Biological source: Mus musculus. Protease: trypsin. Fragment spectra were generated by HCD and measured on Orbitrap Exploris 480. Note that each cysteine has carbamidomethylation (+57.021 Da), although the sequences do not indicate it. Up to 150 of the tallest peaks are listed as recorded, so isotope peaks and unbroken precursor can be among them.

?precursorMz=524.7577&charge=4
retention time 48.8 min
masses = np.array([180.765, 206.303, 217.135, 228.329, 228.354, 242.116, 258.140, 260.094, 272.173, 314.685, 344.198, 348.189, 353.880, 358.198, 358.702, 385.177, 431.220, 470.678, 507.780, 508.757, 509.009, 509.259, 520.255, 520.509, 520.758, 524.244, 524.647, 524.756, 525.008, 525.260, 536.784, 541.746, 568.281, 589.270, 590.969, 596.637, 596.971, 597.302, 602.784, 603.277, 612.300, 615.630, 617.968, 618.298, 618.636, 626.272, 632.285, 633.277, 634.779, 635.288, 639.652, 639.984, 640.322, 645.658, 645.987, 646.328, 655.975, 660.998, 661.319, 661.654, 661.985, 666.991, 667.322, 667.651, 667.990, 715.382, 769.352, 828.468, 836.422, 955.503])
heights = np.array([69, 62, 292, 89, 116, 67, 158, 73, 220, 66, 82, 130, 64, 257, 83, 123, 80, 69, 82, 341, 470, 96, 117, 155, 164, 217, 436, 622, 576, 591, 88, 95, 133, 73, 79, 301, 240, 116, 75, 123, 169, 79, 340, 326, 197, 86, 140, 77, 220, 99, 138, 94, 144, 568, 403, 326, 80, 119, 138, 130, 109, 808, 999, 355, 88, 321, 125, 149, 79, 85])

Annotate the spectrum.
m/z 217.135: a2+
m/z 258.140: b4++
m/z 314.685: b5++
m/z 348.189: y4+
m/z 358.198: b6++
m/z 358.702: b6++ 13C
m/z 385.177: y7++
m/z 507.780: b9++
m/z 508.757: p-CH4SO++++
m/z 509.009: p-CH4SO++++ 13C
m/z 509.259: p-CH4SO++++ 13C2
m/z 520.255: p-H2O++++
m/z 520.509: p-NH3++++
m/z 520.758: p-NH3++++ 13C
m/z 524.756: p++++
m/z 525.008: p++++ 13C
m/z 525.260: p++++ 13C2
m/z 541.746: y10++
m/z 617.968: y17+++
m/z 618.298: y17+++ 13C
m/z 618.636: y17+++ 13C2
m/z 626.272: y12-NH3++
m/z 632.285: y6+
m/z 634.779: y12++
m/z 666.991: y18+++
m/z 667.322: y18+++ 13C
m/z 667.651: y18+++ 13C2
m/z 667.990: y18+++ 13C3
m/z 715.382: b6+
m/z 769.352: y7+
m/z 828.468: b7+

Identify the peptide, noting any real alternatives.
PFNRLSIGEGQQHHM[+15.9949]GGSK
Certainty: confident

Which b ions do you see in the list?
b4, b5, b6, b7 and b9.